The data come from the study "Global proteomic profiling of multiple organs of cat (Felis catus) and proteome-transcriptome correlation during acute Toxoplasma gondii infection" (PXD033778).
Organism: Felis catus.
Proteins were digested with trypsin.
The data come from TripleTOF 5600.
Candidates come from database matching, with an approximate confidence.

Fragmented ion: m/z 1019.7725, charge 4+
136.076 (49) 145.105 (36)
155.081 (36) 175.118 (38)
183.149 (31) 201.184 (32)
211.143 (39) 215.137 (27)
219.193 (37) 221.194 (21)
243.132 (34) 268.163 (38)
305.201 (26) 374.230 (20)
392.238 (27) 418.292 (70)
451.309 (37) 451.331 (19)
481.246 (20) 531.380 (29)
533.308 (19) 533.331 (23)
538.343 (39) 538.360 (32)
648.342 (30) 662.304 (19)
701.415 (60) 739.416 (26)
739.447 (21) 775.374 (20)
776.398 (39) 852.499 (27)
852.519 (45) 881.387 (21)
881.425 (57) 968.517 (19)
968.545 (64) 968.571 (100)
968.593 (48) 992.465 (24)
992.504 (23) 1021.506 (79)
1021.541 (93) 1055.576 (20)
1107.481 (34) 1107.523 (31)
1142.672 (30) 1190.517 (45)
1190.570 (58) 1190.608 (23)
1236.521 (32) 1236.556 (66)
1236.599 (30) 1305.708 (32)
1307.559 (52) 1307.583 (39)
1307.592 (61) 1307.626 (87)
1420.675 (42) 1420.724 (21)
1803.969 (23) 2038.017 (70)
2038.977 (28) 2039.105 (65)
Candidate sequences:
#1 (+304.21)-LDDQSEDEALELEGPLITPGSGSIYSSPGLYSK(+304.21)	very likely, 90%
PTMs: an iTRAQ 8-plex tag on the N-terminus and an iTRAQ 8-plex tag on K33 | Formula: C165[13C]14H283N41[15N]2O64 | Calculated mass: 4075.0622 Da | Matched intensity: 28% | Bond coverage: 14 of 32 | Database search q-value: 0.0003 | Taxon: Felis catus | Stretches of unproven order: S5-E6, E11-T18, P19-I24, Y25-S27, P28-L30, S32-K33
Ion assignments:
136.076 (49)[immonium Y] 145.105 (36)[?]
155.081 (36)[?] 175.118 (38)[?]
183.149 (31)[?] 201.184 (32)[?]
211.143 (39)[?] 215.137 (27)[?]
219.193 (37)[?] 221.194 (21)[?]
243.132 (34)[?] 268.163 (38)[?]
305.201 (26)[?] 374.230 (20)[?]
392.238 (27)[?] 418.292 (70)[b1]
451.309 (37)[?] 451.331 (19)[?]
481.246 (20)[?] 531.380 (29)[?]
533.308 (19)[?] 533.331 (23)[b2]
538.343 (39)[y2] 538.360 (32)[?]
648.342 (30)[b3] 662.304 (19)[?]
701.415 (60)[y3] 739.416 (26)[?]
739.447 (21)[?] 775.374 (20)[?]
776.398 (39)[b4] 852.499 (27)[?]
852.519 (45)[?] 881.387 (21)[?]
881.425 (57)[?] 968.517 (19)[?]
968.545 (64)[?] 968.571 (100)[y6]
968.593 (48)[?] 992.465 (24)[b6]
992.504 (23)[?] 1021.506 (79)[?]
1021.541 (93)[?] 1055.576 (20)[?]
1107.481 (34)[?] 1107.523 (31)[b7]
1142.672 (30)[?] 1190.517 (45)[?]
1190.570 (58)[?] 1190.608 (23)[?]
1236.521 (32)[?] 1236.556 (66)[b8]
1236.599 (30)[?] 1305.708 (32)[y9]
1307.559 (52)[?] 1307.583 (39)[?]
1307.592 (61)[b9] 1307.626 (87)[?]
1420.675 (42)[b10] 1420.724 (21)[?]
1803.969 (23)[y15] 2038.017 (70)[?]
2038.977 (28)[?] 2039.105 (65)[?]